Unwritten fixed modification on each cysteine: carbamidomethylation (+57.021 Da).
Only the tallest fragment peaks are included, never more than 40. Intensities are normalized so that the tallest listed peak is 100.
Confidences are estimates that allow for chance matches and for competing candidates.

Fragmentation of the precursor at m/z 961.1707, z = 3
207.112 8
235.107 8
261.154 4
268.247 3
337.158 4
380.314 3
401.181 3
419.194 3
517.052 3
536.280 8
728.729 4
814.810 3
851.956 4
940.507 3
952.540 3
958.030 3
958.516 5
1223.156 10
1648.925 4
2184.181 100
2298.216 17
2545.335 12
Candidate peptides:
1. AYTTFNPATLVQNW(diox)NRPILIFQGGK, probability 35%
Precursor neutral mass: 2880.490 Da
Annotated peaks:
a2	207.112
b2	235.107
y3	261.154
b4-18	419.194
y5	536.280
y14^2	851.956
y16^2	958.030
y21^2	1223.156
y19	2184.181
y20	2298.216

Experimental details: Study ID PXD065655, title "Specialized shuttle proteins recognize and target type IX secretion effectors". In terms of species, the sample is from Flavobacterium johnsoniae. Sample conditions: strain: CJ1827 (streptomycin-resistant derivative of ATCC 17061); material: cell lysate; medium: Casitone Yeast Extract (CYE); extract: anti-GFP co-immunoprecipitation after DSSO cross-linking. Digested with trypsin. Data acquired on Q Exactive Plus. These are deconvoluted peaks, so an ion of higher charge, the precursor included, can appear at its 1+ m/z.